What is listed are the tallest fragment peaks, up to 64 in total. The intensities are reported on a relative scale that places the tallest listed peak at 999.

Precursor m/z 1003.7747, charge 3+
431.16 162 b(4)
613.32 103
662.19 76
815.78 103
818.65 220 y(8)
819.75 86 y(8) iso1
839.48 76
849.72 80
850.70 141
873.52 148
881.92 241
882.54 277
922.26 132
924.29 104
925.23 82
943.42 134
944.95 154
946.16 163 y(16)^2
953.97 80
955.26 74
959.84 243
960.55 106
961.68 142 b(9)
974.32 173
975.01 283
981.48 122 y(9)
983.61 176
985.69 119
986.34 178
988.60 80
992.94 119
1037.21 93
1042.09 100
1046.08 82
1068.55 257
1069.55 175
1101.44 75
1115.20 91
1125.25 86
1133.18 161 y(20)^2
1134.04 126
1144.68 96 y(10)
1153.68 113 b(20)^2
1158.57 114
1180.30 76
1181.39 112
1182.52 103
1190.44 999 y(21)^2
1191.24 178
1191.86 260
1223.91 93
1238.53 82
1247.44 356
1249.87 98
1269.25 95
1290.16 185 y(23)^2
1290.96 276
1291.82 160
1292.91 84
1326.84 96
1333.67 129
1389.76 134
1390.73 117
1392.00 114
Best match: DEDASINESTGKPQM(ox)VM(ox)YYNQTKGGVD (secure, 98%)
Intensity explained: 25%; Backbone bonds with an ion: 9 of 26; Residues the ladder does not order: D1-A4, S5-I6, E8-S9, T10-G11, K12-M17, Q21-D27

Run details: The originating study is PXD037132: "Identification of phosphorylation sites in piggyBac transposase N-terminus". The sample originates from Homo sapiens. Sample conditions: material: purified piggyBac transposase (excised gel band); extract: in-gel AspN digest. The instrument in this experiment was LTQ Orbitrap Velos. Expect fragment mass errors of up to 0.5 m/z.